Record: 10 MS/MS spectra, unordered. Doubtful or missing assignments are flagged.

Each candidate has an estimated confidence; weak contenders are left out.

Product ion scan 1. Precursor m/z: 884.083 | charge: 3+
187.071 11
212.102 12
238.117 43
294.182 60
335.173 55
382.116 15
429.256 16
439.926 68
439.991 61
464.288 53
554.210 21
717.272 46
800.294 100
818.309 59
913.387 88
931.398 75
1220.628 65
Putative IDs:
#1 [Formyl]-VEC[Carbamidomethyl]HYTLPPGTM[Oxidation]PSASDWIGIFK | 0.25
#2 [Formyl]-VEC[Carbamidomethyl]HYTLPP[Oxidation]GTMPSASDWIGIFK | 0.10
These differ only in where the modification sits.
Measured neutral mass: 2649.227 Da
Peak labels for the first candidate: y2 294.18, y4 464.29, y11 1220.63, b4 554.21, b5 717.27, b6 818.31, b7 931.40, b6-H2O 800.29, b7-H2O 913.39

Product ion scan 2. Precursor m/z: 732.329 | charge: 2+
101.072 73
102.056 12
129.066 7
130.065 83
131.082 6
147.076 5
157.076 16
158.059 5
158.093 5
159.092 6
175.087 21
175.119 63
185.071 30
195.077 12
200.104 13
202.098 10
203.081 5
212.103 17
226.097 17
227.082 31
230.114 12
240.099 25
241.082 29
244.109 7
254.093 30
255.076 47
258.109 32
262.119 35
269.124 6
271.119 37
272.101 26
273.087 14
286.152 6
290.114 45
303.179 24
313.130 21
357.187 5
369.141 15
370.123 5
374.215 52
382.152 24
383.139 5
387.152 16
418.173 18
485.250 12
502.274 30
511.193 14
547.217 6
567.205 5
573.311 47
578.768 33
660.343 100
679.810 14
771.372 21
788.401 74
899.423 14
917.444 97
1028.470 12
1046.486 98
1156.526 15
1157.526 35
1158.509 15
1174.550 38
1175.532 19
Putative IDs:
#1 SW[Oxidation]QEEQSAQAQR | 0.75
Measured neutral mass: 1462.643 Da
Peak labels: y1 175.12, y2 303.18, y3 374.22, y4 502.27, y5 573.31, y6 660.34, y7 788.40, y8 917.44, y9 1046.49, y10 1174.55, b2 290.11, b3 418.17, b4 547.22, y1-NH3 158.09, y2-NH3 286.15, y3-NH3 357.19, y4-NH3 485.25, y7-NH3 771.37, y9-H2O 1028.47, y10-H2O 1156.53, y10-NH3 1157.53, y10-H2O^2 578.77, y11-H2O^2 679.81, b2-H2O 272.10, a2 262.12, internal AQ 200.10, internal QE-CO 230.11, internal QE-H2O 240.10, internal QE 258.11, internal QEE-H2O 369.14, internal QEE 387.15, Imm-Q 101.07, Imm-E 102.06, Imm-W 159.09

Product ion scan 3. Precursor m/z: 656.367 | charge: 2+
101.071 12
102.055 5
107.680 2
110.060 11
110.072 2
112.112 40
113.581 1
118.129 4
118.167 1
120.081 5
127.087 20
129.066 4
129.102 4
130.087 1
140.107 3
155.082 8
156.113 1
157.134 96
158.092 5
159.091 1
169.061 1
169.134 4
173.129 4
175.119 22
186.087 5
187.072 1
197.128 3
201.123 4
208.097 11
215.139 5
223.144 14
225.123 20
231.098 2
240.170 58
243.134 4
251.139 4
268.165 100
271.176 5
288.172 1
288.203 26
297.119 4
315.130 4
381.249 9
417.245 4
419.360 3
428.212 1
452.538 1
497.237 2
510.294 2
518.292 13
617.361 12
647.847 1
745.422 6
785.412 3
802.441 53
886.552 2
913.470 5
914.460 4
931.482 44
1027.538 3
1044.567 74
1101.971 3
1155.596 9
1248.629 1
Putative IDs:
#1 [Delta:H(2)C(2)]-LQLEGQVTELR | 0.85
Measured neutral mass: 1310.719 Da
Peak labels: y1 175.12, y2 288.20, y3 417.25, y4 518.29, y5 617.36, y6 745.42, y7 802.44, y8 931.48, y9 1044.57, b1 140.11, b2 268.17, b3 381.25, b4 510.29, y1-NH3 158.09, y2-NH3 271.18, y7-NH3 785.41, y8-H2O 913.47, y8-NH3 914.46, y9-NH3 1027.54, y10-NH3 1155.60, b2-NH3 251.14, a1 112.11, a2 240.17, p-NH3^2 647.85, internal EG-H2O 169.06, internal VT-CO 173.13, internal GQ 186.09, internal EG 187.07, internal VT 201.12, internal LE-CO 215.14, internal LE-H2O 225.12, internal TE 231.10, internal LE 243.13, internal EGQ-H2O 297.12, internal EGQ 315.13, internal QLEG 428.21, Imm-Q 101.07, Imm-E 102.06

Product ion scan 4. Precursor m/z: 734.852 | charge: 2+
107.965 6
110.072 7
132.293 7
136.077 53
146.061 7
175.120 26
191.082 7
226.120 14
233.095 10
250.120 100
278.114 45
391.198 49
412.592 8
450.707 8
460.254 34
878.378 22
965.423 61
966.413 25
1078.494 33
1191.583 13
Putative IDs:
#1 NYLLSSSEDGT[Formyl]VR | 0.75
#2 NYLLSS[Formyl]SEDGTVR | 0.05
#3 NYLLSSS[Formyl]EDGTVR | 0.05
These differ only in where the modification sits.
Measured neutral mass: 1467.689 Da
Peak labels for the first candidate: y1 175.12, y4 460.25, y8 878.38, y9 965.42, y10 1078.49, y11 1191.58, b2 278.11, b3 391.20, a2 250.12, Imm-Y 136.08

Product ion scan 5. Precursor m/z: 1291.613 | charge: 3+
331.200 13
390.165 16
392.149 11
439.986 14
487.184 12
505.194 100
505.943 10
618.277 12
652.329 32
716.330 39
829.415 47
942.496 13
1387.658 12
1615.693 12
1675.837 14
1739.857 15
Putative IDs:
#1 [Acetyl]-AFEDLETDDFTTATGHINLPENSQELLLGTYM[Oxidation]TK | 0.40
Measured neutral mass: 3871.817 Da
Peak labels: y6 716.33, y7 829.42, y8 942.50, y15 1739.86, b3 390.17, b4 505.19, b5 618.28, y3-CH4SO 331.20, y6-CH4SO 652.33, b4-H2O 487.18

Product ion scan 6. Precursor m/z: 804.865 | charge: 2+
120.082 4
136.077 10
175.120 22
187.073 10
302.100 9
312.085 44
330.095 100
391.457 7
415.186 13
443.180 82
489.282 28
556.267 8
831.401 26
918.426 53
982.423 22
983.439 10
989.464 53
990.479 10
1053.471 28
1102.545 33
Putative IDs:
#1 [Formyl]-DGEILASGSM[Oxidation]DNTVR | 0.40
Measured neutral mass: 1607.715 Da
Peak labels: y1 175.12, y4 489.28, y10 1053.47, b3 330.10, b4 443.18, b5 556.27, y8-CH4SO 831.40, b3-H2O 312.09, a3 302.10, a4 415.19, internal GE 187.07

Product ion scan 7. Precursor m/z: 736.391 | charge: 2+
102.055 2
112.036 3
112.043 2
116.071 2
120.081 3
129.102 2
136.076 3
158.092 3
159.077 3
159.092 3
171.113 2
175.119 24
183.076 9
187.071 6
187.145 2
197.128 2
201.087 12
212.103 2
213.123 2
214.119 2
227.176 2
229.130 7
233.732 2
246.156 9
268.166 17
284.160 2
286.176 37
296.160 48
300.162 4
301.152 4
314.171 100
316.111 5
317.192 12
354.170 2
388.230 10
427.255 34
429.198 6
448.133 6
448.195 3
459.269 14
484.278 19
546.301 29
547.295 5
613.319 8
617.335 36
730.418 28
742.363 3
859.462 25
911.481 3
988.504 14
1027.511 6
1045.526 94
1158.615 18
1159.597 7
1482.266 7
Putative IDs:
#1 [Formyl]-ATLLGEELASAAAAR | 0.85
#2 AT[Formyl]LLGEELASAAAAR | 0.05
These differ only in where the modification sits.
Elemental formula: C62H106N18O23
Measured neutral mass: 1470.767 Da
Peak labels for the first candidate: y1 175.12, y2 246.16, y3 317.19, y4 388.23, y5 459.27, y6 546.30, y7 617.34, y8 730.42, y9 859.46, y10 988.50, y11 1045.53, y12 1158.62, b2 201.09, b3 314.17, b4 427.26, b5 484.28, b6 613.32, b7 742.36, y1-NH3 158.09, y2-NH3 229.13, y11-H2O 1027.51, b2-H2O 183.08, b3-H2O 296.16, a3 286.18, internal AS 159.08, internal LG 171.11, internal GE 187.07, internal AAA 214.12, internal LL 227.18, internal ASAA 301.15, internal GEE 316.11, internal LGEE 429.20, Imm-E 102.06

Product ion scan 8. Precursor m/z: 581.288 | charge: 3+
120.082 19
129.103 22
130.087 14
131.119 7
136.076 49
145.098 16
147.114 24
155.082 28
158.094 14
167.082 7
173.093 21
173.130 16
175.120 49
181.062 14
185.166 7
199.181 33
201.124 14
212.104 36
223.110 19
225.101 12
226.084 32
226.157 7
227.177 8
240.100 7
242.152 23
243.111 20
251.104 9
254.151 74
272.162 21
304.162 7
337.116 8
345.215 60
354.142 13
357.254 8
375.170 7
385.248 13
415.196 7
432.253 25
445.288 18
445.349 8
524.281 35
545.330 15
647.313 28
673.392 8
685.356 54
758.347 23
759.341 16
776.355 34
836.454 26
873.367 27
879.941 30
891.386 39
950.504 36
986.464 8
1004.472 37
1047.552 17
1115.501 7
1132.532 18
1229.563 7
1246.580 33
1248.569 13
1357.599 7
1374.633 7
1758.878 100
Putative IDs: unknown
Measured neutral mass: 1740.842 Da

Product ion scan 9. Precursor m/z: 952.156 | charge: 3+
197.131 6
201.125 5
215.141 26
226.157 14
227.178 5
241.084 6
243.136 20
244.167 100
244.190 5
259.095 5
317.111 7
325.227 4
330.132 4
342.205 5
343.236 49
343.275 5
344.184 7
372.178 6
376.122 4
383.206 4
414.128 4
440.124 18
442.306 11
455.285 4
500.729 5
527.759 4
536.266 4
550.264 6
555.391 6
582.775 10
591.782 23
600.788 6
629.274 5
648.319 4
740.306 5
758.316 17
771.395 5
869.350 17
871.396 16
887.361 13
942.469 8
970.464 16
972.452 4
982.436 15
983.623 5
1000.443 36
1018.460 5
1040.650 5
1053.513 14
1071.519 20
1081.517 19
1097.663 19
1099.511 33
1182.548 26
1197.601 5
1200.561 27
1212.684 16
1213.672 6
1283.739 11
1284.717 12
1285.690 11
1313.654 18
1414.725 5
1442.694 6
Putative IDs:
#1 EPRP[Oxidation]M[Oxidation]DELVTLEEADGGSDILLVVPK | 0.65
#2 EP[Oxidation]RPM[Oxidation]DELVTLEEADGGSDILLVVPK | 0.10
These differ only in where the modification sits.
Measured neutral mass: 2853.446 Da
Peak labels for the first candidate: y2 244.17, y3 343.24, y4 442.31, y5 555.39, y9 983.62, y10 1040.65, y11 1097.66, y12 1212.68, y13 1283.74, y15^2 771.40, b3 383.21, b6 758.32, b7 887.36, b8 1000.44, b8^2 500.73, b9 1099.51, b9^2 550.26, b10 1200.56, b10^2 600.79, b11 1313.65, b12 1442.69, y2-H2O 226.16, y3-H2O 325.23, b6-H2O 740.31, b7-H2O 869.35, b8-H2O 982.44, b9-H2O 1081.52, b10-H2O 1182.55, b10-H2O^2 591.78, b11-H2O^2 648.32, a8 972.45, a9 1071.52, internal VP 197.13, internal VT 201.13, internal TL 215.14, internal IL 227.18, internal EE-H2O 241.08, internal EL 243.14, internal EE 259.10, internal DGGS 317.11, internal EEA 330.13, internal ELV 342.21, internal TLE 344.18, internal LEE 372.18, internal P[Oxidation]M[Oxidation]D 376.12, internal PRP[Oxidation]M[Oxidation]D 629.27

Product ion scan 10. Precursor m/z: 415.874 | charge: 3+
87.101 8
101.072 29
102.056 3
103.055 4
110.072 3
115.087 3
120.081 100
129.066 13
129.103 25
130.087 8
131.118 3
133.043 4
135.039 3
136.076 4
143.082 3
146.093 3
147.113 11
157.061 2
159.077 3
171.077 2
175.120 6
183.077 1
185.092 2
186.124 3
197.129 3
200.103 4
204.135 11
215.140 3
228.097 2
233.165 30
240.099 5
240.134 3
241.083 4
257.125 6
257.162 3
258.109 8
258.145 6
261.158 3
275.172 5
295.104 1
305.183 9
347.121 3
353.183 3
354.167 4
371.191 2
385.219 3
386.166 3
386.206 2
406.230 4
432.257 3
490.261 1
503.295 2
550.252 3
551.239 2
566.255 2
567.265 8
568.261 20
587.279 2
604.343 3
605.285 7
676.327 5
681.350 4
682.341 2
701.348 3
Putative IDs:
#1 GAQELAAS[Formyl]SQQK | 0.85
#2 GAQELAASS[Formyl]QQK | 0.05
These differ only in where the modification sits.
Elemental formula: C50H84N16O21
Measured neutral mass: 1244.600 Da
Peak labels for the first candidate: y1 147.11, y2 275.17, y4 490.26, y5 605.29, y6 676.33, b2 129.07, b3 257.13, b4 386.17, y1-H2O 129.10, y1-NH3 130.09, y2-H2O 257.16, y2-NH3 258.15, y3-H2O 385.22, y3-NH3 386.21, y5-H2O 587.28, b3-NH3 240.10, a2 101.07, internal AAS[Formyl] 258.11, internal QEL-H2O 353.18, internal QEL 371.19, Imm-E 102.06

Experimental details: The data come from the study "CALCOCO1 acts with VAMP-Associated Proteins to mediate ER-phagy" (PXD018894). The sample under study is from Homo sapiens. Experimental condition: strain: Flp-In T-REx HEK293; material: cell lysate; genotype: stable expression of EGFP-CALCOCO1; treatment: bait: EGFP-CALCOCO1; extract: GFP immunoprecipitate. Digestion: trypsin. Measured on Q Exactive (HCD).